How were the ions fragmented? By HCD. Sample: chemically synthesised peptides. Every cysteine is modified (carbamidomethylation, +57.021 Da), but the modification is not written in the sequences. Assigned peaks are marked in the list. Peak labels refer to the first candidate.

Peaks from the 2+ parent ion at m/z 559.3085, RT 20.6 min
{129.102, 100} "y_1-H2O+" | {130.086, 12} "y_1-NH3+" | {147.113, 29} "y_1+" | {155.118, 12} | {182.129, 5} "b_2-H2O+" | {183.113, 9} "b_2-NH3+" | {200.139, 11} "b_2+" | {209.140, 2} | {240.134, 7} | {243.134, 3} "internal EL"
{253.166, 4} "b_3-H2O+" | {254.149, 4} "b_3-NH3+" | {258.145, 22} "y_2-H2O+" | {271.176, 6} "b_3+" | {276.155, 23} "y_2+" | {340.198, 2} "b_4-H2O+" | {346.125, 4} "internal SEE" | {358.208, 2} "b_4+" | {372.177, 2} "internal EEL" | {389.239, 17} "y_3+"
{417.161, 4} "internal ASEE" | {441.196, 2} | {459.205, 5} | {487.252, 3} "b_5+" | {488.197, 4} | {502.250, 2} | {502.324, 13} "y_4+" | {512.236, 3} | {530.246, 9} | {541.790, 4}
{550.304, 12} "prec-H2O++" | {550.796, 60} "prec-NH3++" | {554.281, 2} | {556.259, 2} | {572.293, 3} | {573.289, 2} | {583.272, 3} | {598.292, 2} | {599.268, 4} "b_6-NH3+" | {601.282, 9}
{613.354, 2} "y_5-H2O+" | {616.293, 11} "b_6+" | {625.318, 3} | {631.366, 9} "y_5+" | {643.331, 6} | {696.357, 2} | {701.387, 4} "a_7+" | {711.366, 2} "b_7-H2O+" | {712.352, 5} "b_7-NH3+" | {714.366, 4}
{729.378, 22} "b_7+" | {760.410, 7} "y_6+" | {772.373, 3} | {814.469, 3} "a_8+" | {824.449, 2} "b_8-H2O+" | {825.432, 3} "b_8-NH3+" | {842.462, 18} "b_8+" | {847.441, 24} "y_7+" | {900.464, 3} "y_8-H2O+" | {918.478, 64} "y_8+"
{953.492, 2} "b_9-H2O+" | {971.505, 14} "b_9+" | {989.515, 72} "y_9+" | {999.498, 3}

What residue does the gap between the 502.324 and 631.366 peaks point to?
Observed difference: 129.042. Matching residue: glutamate (E). Residue mass: 129.043.

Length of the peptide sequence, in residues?
A total of 10 residues.

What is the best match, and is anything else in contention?
KAASEELLEK - 99%

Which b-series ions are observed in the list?
b2, b3, b4, b5, b6, b7, b8 and b9.

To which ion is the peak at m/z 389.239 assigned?
The signal at m/z 389.239 corresponds to y_3+, namely the last 3 residues (LEK), charge 1+.

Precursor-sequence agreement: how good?
The calculated value is m/z 559.3086, and the resulting error is -0.2 ppm.

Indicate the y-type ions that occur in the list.
y1, y2, y3, y4, y5, y6, y7, y8 and y9.